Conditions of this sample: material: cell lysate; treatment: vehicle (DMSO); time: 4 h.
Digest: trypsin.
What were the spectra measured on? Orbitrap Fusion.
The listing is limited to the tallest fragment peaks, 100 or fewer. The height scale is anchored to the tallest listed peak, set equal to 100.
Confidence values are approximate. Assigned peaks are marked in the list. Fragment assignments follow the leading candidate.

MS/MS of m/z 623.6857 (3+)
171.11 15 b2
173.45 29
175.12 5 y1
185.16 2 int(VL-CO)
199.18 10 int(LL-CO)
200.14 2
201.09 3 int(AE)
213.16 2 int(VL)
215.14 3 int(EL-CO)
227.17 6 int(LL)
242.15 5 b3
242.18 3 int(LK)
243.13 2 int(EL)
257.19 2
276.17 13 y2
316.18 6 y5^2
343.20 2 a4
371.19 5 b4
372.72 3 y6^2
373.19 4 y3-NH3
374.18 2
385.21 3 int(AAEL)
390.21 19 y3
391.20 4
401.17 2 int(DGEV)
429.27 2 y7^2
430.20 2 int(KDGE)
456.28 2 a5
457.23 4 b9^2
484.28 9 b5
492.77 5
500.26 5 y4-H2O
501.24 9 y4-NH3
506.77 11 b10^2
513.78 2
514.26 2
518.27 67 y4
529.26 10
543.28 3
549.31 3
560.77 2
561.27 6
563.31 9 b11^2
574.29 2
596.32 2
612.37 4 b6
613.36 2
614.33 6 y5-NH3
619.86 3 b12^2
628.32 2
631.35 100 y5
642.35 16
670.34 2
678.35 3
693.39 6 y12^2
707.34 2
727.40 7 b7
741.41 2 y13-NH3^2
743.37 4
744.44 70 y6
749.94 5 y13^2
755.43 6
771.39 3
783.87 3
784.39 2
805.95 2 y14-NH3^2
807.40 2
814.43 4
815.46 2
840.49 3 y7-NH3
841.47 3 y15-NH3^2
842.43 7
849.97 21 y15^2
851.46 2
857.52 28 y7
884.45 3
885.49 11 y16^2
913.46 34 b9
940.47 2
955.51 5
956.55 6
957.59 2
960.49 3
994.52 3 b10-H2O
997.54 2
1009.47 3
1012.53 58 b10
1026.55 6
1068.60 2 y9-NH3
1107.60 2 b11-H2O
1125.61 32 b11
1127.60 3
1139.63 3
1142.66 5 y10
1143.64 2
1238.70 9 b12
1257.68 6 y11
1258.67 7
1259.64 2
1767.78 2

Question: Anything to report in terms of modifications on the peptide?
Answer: No modifications to list.

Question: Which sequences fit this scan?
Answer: VAAELKDGEVLLLQNTR
Match confidence: firm
Other candidates: nothing close

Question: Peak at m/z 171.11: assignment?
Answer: mz=171.11; ion=b2; description=the first 2 residues (VA), charge 1+